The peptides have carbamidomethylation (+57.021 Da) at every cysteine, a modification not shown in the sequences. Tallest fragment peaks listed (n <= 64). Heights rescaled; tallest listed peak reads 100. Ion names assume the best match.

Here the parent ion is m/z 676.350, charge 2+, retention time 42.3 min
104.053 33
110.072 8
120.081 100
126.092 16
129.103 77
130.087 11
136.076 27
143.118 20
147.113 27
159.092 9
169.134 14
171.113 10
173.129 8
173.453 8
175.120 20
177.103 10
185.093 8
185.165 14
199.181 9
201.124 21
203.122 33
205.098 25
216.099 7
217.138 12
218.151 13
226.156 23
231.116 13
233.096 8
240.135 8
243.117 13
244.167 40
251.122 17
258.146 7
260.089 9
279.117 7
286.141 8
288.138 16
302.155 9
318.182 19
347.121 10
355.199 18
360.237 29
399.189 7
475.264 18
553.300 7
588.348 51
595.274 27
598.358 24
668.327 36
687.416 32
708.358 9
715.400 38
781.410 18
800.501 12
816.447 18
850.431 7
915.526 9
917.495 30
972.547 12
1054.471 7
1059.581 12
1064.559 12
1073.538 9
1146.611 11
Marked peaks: y1+ at 147.11, y2+ at 218.15, y7+ at 715.40, y8+ at 816.45, y9+ at 917.50, y10+ at 1064.56, b3+ at 288.14, y1-NH3+ at 130.09, y2-NH3+ at 201.12, a2+ at 129.10, TPS internal at 286.14, PSDV internal at 399.19, imm M at 104.05, imm F at 120.08
Candidate: GVMFTTPSDVVAK 99%
PTMs: none; Elemental formula: C60H98N14O19S; Calculated monoisotopic mass: 1350.6853 Da; Share of listed intensity explained: 34%; Bond coverage: 6 of 12; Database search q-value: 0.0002; Neutral mass: 1350.685 Da; Order not fixed by the main ion series: G1-M3, P7-V11

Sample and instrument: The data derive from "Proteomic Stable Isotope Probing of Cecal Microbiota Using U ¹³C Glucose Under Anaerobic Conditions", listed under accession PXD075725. The digesting enzyme was trypsin. Instrument = Orbitrap Fusion Lumos; fragmentation = HCD.